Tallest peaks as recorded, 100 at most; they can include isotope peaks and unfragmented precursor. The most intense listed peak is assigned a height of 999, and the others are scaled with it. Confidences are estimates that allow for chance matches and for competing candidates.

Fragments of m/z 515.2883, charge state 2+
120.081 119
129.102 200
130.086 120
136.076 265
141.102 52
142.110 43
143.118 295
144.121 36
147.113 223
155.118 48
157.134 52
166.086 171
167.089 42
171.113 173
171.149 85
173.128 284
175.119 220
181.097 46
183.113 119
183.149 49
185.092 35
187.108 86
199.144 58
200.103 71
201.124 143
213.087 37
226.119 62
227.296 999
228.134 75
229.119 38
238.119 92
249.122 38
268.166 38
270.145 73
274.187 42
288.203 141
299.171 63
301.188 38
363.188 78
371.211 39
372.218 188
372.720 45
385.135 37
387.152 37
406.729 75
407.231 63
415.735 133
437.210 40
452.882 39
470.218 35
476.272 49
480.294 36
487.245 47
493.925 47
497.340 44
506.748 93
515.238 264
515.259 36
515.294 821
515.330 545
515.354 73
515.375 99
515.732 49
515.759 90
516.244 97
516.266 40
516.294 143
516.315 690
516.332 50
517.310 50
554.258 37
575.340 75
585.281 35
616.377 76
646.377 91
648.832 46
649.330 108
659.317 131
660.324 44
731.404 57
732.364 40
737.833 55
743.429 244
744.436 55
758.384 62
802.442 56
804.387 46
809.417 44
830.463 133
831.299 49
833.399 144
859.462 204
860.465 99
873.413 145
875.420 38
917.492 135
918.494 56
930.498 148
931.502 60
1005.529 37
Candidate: VAGADVQTLR
Match confidence: 99%
Could also be: -
Modified residues: none
Chemical formula: C43H76N14O15
Monoisotopic mass: 1028.5615 Da
Precursor mass error: +0.6 ppm
Matched intensity: 16%
From protein: Sulfhydryl oxidase 1 (QSOX1, O00391)
Fragment matches: 143.12 [a2], 175.12 [y1], 859.46 [y8], 171.11 [b2], 930.50 [y9], 288.20 [y2], 860.47 [y8+i], 616.38 [y5], 228.13 [b3], 200.10 [int. AGA], 299.17 [b4], 931.50 [y9+i], 731.40 [y6], 802.44 [y7], 517.31 [y4], 144.12 [a2+i]

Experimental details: Sample: Homo sapiens. Carotid endarterectomy specimens from symptomatic and asymptomatic patients were dissected into the maximally diseased plaque zone and adjacent marginal zones. Extracellular vesicles were isolated from each region and profiled by label-free proteomics alongside a subset of intact tissues. The aim is to see how the plaque vesicle proteome differs by symptom status and tissue region. Proteolysis: trypsin. Fragmentation: HCD; instrument: Orbitrap Exploris 480.